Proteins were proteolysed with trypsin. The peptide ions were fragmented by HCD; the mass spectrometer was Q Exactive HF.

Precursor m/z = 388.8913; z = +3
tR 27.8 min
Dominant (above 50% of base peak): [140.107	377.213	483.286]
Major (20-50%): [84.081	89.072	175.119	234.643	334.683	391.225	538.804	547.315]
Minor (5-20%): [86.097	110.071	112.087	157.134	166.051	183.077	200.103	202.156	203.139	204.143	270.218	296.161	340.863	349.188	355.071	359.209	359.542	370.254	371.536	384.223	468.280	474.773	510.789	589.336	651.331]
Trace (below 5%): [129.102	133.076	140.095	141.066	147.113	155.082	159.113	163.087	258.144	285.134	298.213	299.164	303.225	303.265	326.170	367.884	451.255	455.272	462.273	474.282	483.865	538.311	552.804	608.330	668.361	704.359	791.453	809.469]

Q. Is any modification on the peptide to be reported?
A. Yes, it bears propionylation on K3.

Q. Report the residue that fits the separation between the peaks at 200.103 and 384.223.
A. The gap comes to 184.120. The residue that fits is lysine (K) with propionylation, residue mass 184.121.

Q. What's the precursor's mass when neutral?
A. 1163.652 Da, which is the difference m/z − 1.00728 multiplied by 3.

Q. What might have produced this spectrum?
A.
1. AQK(prop)IAEHRR [fairly high, 90%]

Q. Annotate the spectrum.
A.
- y1, 175.119
- y3, 468.280
- y3^2, 234.643
- y4^2, 299.164
- y5, 668.361
- y5^2, 334.683
- y6^2, 391.225
- y7^2, 483.286
- y8^2, 547.315
- b2, 200.103
- b3, 384.223
- y3-NH3, 451.255
- y5-NH3, 651.331
- y5-NH3^2, 326.170
- y7-H2O^2, 474.282
- y7-NH3^2, 474.773
- y8-H2O^2, 538.311
- y8-NH3^2, 538.804
- b2-NH3, 183.077
- internal-K(prop)I-CO, 270.218
- internal-K(prop)I, 298.213
- imm. L/I, 86.097
- imm. H, 110.071
- imm. R-NH3, 112.087

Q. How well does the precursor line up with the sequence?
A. m/z calculated: 388.8914. Resulting error: -0.2 ppm.

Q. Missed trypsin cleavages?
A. 1 left uncut: after R8.

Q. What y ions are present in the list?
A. y1, y3, y4, y5, y6, y7 and y8.

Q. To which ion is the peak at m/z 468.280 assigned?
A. The identity of the m/z 468.280 peak is y3: the last 3 residues (HRR), charge 1+.